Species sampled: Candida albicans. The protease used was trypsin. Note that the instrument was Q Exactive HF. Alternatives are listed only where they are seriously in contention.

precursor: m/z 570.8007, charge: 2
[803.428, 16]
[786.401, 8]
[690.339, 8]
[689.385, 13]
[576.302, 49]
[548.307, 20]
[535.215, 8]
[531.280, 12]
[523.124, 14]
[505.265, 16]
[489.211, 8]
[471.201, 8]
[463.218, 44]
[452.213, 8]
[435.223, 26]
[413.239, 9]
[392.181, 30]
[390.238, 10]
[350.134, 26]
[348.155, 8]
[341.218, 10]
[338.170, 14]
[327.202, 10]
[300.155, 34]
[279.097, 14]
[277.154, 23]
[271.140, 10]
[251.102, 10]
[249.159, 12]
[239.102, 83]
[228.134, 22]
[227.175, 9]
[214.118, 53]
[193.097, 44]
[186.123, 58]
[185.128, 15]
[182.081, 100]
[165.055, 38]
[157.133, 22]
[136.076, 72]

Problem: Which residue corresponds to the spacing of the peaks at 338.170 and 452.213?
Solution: The gap is 114.043, which matches asparagine (N), residue mass 114.043.

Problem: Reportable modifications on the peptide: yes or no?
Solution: No, none to report.

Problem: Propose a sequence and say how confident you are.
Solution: LADYLINVGY (very strong, 99%)

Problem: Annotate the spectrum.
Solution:
ion	m/z
y1+	182.081
y2+	239.102
y3+	338.170
y4+	452.213
b2+	185.128
b3+	300.155
b4+	463.218
b5+	576.302
b6+	689.385
b7+	803.428
b7-NH3+	786.401
a2+	157.133
a4+	435.223
a5+	548.307
int NV-CO	186.123
int NV	214.118
int LI	227.175
int IN	228.134
int YL-CO	249.159
int DY-CO	251.102
int NVG	271.140
int YL	277.154
int DY	279.097
int INV	327.202
int LIN	341.218
int ADY	350.134
int YLI	390.238
int DYL	392.181
int DYLI	505.265
Imm-Y	136.076